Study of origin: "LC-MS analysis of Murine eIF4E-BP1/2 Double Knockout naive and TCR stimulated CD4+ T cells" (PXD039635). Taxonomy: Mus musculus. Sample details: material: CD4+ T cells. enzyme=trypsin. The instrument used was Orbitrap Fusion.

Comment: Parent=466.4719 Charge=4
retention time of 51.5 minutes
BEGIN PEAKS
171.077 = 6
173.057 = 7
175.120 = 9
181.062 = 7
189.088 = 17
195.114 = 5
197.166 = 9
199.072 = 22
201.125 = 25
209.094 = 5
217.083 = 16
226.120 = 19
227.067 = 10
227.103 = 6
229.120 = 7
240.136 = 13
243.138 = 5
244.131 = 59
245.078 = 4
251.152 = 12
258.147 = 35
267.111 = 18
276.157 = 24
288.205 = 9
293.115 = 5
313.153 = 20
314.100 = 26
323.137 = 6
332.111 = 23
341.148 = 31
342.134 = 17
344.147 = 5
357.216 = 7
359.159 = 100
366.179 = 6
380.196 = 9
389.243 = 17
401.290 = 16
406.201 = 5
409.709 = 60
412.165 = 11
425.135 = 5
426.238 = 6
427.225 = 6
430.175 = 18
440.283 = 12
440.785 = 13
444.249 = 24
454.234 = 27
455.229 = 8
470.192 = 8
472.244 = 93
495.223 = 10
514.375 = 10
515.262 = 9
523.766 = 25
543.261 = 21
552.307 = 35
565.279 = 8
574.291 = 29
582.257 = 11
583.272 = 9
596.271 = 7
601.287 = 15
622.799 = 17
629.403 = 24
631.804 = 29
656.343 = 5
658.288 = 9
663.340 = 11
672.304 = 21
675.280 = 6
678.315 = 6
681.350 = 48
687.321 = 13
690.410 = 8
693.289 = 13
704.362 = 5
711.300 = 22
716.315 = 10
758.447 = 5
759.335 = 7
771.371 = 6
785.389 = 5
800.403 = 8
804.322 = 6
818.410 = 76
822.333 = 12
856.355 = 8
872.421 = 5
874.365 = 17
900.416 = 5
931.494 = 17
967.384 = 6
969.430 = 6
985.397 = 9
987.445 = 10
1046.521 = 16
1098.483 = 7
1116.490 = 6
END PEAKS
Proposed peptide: KDDLEDTDIHEYLEK - 0.99
Modifications: none
Share of listed intensity explained: 72%
Cleavages seen: 12 of 14
Measured neutral mass: 1861.858 Da
Residues whose order the peaks leave open: K1-D2, E14-K15
Explained peaks: b3-H2O 2+ 171.077; int DT-CO 189.088; int DT-H2O 199.072; int DL-CO 201.125; int DT 217.083; b2-H2O 226.120; int ED-H2O 227.067; b2-NH3 227.103; int DL 229.120; int LE 243.138; b2 244.131; int ED 245.078; int IH 251.152; y2-H2O 258.147; int HE 267.111; y2 276.157; int EY 293.115; int DTD-H2O 314.100; int DTD 332.111; b3-H2O 341.148; b3-NH3 342.134; int DDL 344.147; b3 359.159; int DIH 366.179; int IHE 380.196; y3 389.243; int EYL 406.201; y6 2+ 409.709; int HEY-H2O 412.165; int HEY 430.175; a4 444.249; b4-H2O 454.234; b4 472.244; int DIHE 495.223; y8 2+ 523.766; int IHEY 543.261; y4 552.307; y9-H2O 2+ 565.279; y9 2+ 574.291; b5-H2O 583.272; b5 601.287; y10-H2O 2+ 622.799; y10 2+ 631.804; y5-H2O 663.340; y5 681.350; y11-H2O 2+ 687.321; b6 716.315; y6-H2O 800.403; y6 818.410; y7 931.494; y8 1046.521